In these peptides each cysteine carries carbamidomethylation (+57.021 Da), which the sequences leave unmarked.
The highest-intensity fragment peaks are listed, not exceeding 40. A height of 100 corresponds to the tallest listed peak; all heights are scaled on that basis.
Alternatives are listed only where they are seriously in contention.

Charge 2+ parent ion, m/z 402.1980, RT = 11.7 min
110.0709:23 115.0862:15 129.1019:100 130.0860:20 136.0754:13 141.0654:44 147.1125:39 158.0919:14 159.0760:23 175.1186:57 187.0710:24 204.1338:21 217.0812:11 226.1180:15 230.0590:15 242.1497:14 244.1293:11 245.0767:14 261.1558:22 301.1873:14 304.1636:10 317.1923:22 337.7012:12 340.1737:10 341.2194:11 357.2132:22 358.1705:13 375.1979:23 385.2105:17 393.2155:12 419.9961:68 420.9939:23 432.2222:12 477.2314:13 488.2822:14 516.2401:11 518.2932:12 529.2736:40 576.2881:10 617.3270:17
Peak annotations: 147.1125 y1, 261.1558 y2, 375.1979 y3, 488.2822 y4, 617.3270 y5, 187.0710 b2, 129.1019 y1-H2O, 130.0860 y1-NH3, 244.1293 y2-NH3, 358.1705 y3-NH3, 159.0760 a2
Top hit: ADELNNK (0.99)
Explained intensity: 35% | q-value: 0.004 | Measured neutral mass: 802.381 Da

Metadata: The biological material was derived from Homo sapiens. Conditions of this sample: strain: HEK293T; material: cells; genotype: control vector; treatment: control (empty vector); extract: anti-Flag immunoprecipitation. Peptides were produced with trypsin as the protease. Setup: Orbitrap Fusion Lumos, HCD.